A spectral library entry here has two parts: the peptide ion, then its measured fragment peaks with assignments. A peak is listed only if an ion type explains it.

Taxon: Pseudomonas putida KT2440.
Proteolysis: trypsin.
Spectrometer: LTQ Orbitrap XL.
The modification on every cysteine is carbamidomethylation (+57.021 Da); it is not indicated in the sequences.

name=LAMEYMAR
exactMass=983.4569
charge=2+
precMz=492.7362
#Product m/z	RelativeIntensity	ion
86.0969	1000	immonium L/I
800.3404	361	y6
157.1334	325	a2
185.1284	235	b2
669.3003	222	y5
540.2590	222	y4
104.0531	197	immonium M
871.3769	165	y7
102.0550	130	immonium E
84.0451	77	immonium E-18
175.1190	76	y1
261.0902	21	internal ME
Match confidence: 99%